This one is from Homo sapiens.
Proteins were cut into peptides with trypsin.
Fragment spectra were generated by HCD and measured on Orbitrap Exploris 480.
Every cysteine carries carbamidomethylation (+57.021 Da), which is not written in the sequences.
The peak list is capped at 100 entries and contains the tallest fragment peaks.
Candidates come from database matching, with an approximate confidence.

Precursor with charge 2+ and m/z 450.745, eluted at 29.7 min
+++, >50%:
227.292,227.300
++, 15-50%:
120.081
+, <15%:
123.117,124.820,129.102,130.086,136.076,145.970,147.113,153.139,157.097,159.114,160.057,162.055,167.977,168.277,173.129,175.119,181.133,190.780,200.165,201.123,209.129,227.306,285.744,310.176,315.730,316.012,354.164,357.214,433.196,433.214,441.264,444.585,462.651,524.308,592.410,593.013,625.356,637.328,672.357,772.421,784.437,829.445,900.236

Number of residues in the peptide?
Peptide length = 8 residues.

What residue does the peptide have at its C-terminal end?
Lysine, K.

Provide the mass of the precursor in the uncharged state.
The value is 899.475 Da, the product of (m/z − 1.00728) and 2.

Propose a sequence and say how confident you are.
1) AGFTTIYK [confident]

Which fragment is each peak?
| m/z | ion |
|---|---|
| 120.08 | Imm-F |
| 129.10 | y1-H2O+ |
| 130.09 | y1-NH3+ |
| 136.08 | Imm-Y |
| 147.11 | y1+ |
| 310.18 | y2+ |
| 524.31 | y4+ |
| 625.36 | y5+ |
| 772.42 | y6+ |
| 829.45 | y7+ |

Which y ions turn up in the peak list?
y1, y2, y4, y5, y6 and y7.

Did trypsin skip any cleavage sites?
No missed cleavages.

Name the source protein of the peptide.
Leucine-rich glioma-inactivated protein 1 (LGI1, O95970), residues 354 to 361.